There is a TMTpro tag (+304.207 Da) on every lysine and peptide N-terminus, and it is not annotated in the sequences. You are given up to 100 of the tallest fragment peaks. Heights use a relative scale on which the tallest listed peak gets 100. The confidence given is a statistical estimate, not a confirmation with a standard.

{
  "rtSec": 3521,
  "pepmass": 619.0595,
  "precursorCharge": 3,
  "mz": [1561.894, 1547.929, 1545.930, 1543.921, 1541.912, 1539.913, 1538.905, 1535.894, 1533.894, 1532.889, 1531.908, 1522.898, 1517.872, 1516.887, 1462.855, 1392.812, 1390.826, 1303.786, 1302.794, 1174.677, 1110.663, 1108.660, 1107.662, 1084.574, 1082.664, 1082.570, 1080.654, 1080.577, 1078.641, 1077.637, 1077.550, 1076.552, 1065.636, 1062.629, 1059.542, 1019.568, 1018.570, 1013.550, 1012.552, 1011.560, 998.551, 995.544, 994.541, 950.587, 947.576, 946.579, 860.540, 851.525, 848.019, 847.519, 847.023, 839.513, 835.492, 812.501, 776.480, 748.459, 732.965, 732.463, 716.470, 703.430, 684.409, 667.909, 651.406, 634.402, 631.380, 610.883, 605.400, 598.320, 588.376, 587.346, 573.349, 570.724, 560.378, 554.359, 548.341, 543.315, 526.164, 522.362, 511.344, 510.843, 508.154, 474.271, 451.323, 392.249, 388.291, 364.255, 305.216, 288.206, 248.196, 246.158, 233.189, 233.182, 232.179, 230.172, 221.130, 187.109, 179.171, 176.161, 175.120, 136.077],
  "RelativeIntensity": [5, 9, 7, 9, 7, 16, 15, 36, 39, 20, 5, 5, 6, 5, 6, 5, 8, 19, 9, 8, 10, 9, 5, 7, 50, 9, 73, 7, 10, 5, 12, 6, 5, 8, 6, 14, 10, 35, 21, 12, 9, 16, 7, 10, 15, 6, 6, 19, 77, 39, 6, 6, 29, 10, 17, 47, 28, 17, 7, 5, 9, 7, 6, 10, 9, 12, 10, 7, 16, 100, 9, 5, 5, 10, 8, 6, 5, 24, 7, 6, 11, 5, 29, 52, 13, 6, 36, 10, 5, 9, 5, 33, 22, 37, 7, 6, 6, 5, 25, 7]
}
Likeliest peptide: SPVKSPEAK
How sure: 99%
Mods: only the fixed ones | Chemical formula: C65[13C]21H146N14[15N]6O23 | Calculated mass: 1854.1396 Da | Protein: Neurofilament medium polypeptide (Nefm, P08553) | Protein positions: 502-510 | Observed mass: 1854.157 Da
Peak labels:
305.22 cleaved tag
364.26 a1
392.25 b1
451.32 y1
510.84 b4++
511.34 b4++ isotope
522.36 y2
554.36 b5++
560.38 a3
588.38 b3
634.40 y6++
651.41 y3
732.46 y8++
732.97 y8++ isotope
748.46 y4
835.49 y5

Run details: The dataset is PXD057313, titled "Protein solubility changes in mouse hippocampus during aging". Biological source: Mus musculus. Sample details: run type: fraction series; material: hippocampus; fraction: 8. Enzyme used for proteolysis: trypsin. Fragmentation: HCD; instrument: Orbitrap Exploris 480.